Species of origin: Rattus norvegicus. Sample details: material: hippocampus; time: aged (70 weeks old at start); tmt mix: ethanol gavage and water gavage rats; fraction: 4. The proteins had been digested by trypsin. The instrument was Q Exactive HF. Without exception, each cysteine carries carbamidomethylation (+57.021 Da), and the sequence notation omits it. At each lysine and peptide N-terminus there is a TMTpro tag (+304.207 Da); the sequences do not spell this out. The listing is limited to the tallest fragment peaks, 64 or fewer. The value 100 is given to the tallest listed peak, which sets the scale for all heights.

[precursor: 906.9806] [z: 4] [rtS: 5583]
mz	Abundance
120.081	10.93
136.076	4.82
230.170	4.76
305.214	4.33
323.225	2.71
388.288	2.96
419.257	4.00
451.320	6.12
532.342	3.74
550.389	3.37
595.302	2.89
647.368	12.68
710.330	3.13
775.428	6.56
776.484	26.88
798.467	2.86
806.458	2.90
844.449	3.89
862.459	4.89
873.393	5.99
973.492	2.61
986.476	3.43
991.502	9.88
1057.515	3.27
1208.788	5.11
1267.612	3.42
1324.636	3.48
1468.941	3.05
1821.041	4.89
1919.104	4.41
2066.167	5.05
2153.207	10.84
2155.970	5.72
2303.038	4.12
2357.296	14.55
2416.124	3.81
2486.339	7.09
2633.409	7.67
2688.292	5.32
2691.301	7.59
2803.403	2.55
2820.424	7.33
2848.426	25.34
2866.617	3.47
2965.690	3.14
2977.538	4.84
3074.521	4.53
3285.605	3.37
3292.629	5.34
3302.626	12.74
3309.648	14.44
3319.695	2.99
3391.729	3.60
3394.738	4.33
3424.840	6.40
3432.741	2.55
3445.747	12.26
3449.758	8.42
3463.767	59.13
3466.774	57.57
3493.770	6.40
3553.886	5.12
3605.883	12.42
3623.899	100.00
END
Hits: not identified
Neutral mass: 3623.893 Da